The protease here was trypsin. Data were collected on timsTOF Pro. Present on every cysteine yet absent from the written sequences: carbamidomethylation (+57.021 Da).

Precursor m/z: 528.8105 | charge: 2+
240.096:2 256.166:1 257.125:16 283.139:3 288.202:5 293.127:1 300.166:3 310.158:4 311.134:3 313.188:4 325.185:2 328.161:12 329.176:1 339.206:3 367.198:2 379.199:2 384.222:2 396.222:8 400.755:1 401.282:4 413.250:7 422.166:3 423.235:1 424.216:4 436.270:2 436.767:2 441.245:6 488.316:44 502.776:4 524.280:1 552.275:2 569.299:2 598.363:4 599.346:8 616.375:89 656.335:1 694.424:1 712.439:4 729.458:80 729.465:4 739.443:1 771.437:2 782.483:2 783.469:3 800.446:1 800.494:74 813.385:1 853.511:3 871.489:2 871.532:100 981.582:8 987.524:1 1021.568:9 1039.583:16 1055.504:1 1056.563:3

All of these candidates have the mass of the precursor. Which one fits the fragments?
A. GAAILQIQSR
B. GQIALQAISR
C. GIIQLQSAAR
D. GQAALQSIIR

Candidate D. Ion types: b and y; matched: 1 for A, 2 for B, 0 for C and 14 for D.

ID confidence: 99%
Peak assignments:
b3-NH3+ 240.096
int. AAL 256.166
b3+ 257.125
y2+ 288.202
a4+ 300.166
b4-NH3+ 311.134
int. ALQ 313.188
b4+ 328.161
int. QAAL 384.222
y7++ 400.755
y3+ 401.282
a5+ 413.250
b5-H2O+ 423.235
b5-NH3+ 424.216
y8++ 436.270
b5+ 441.245
y4+ 488.316
b6-NH3+ 552.275
b6+ 569.299
y5-H2O+ 598.363
y5-NH3+ 599.346
y5+ 616.375
b7+ 656.335
y6-NH3+ 712.439
y6+ 729.465
y7-H2O+ 782.483
y7-NH3+ 783.469
y7+ 800.494
y8-H2O+ 853.511
y8+ 871.532
y9-H2O+ 981.582